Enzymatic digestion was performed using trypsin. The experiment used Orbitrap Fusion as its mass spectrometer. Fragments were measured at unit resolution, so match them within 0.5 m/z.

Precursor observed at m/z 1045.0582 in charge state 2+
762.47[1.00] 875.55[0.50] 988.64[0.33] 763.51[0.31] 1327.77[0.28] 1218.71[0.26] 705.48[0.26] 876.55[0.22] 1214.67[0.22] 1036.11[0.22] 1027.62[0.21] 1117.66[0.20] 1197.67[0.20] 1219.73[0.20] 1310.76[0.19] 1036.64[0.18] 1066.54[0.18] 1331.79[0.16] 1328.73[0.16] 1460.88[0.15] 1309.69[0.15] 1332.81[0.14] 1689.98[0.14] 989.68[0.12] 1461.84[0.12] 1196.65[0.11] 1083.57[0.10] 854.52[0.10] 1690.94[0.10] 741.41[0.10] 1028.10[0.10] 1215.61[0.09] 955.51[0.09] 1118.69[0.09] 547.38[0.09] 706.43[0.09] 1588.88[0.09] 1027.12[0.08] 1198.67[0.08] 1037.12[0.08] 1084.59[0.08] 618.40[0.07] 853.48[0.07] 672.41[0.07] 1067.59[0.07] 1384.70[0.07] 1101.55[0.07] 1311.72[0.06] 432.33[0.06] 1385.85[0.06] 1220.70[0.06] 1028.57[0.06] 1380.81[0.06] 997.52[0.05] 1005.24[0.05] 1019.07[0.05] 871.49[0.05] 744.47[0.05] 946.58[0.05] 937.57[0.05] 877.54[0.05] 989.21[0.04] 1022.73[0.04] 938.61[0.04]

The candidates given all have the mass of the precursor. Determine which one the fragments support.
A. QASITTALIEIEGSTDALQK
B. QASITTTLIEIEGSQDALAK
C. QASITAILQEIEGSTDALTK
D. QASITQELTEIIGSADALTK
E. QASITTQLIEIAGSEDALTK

D, namely QASITQELTEIIGSADALTK. Looking at matched b and y ions, we get 6 for A, 3 for B, 4 for C, 18 for D and 7 for E.

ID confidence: very strong
Annotation: 432.33 [y4], 547.38 [y5], 618.40 [y6], 705.48 [y7], 706.43 [y7 13C], 741.41 [b7-NH3], 744.47 [y8-H2O], 762.47 [y8], 763.51 [y8 13C], 853.48 [b8-H2O], 854.52 [b8-NH3], 871.49 [b8], 875.55 [y9], 876.55 [y9 13C], 955.51 [b9-NH3], 988.64 [y10], 1036.11 [parent-H2O++], 1083.57 [b10-H2O], 1101.55 [b10], 1117.66 [y11], 1118.69 [y11 13C], 1196.65 [b11-H2O], 1197.67 [b11-NH3], 1198.67 [b11-NH3 13C], 1214.67 [b11], 1215.61 [b11 13C], 1218.71 [y12], 1219.73 [y12 13C], 1309.69 [b12-H2O], 1310.76 [b12-NH3], 1311.72 [b12-NH3 13C], 1327.77 [b12], 1328.73 [b12 13C], 1331.79 [y13], 1332.81 [y13 13C], 1384.70 [b13], 1385.85 [b13 13C], 1460.88 [y14], 1461.84 [y14 13C], 1588.88 [y15], 1689.98 [y16], 1690.94 [y16 13C]